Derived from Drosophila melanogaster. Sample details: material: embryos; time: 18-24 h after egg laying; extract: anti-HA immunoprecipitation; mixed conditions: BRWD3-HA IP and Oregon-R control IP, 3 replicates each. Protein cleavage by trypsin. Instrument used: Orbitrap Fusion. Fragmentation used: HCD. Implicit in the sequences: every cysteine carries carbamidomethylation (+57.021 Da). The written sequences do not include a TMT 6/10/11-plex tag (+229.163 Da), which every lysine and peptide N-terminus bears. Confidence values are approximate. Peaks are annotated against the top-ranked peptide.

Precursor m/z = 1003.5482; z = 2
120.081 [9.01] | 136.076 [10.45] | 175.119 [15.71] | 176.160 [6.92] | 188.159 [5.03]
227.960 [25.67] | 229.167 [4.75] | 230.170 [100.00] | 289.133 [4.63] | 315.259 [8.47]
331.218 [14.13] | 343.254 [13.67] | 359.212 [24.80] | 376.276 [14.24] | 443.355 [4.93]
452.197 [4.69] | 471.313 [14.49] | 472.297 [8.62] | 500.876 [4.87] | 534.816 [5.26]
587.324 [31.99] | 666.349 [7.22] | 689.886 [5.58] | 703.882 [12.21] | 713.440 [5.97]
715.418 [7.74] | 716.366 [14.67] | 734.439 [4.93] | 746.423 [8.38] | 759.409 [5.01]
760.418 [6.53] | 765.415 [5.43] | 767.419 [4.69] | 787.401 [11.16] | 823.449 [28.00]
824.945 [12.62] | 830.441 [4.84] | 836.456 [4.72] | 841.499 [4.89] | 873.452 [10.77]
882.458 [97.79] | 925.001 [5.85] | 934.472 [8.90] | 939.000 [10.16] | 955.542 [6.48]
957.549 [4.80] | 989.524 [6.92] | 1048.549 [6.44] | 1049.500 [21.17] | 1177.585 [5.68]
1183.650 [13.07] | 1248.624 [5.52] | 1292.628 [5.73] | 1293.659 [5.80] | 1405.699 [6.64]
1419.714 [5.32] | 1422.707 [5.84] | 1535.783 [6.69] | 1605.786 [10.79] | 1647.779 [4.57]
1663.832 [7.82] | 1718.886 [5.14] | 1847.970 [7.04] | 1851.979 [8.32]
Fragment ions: y1 (175.119) | y6 (823.449) | y10 (1293.659) | y11 (1422.707) | y12 (1535.783) | y13 (1663.832) | b1 (343.254) | b2 (471.313) | b4 (713.440) | b5 (841.499) | b6 (955.542) | b8 (1183.650) | y2-NH3 (289.133) | y3-NH3 (452.197) | a1 (315.259) | immonium Y (136.076) | tag ion (230.170)
Ranked matches:
1) LQLEQNLDLQLYMR (secure, 99%)
PTMs: only the fixed ones
Elemental formula: C86[13C]4H149N22[15N]O26S
Monoisotopic mass: 2005.0869 Da
Mass error: -2.5 ppm
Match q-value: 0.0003
Observed mass: 2005.082 Da
Residues the ladder does not order: L7-D8, L9-M13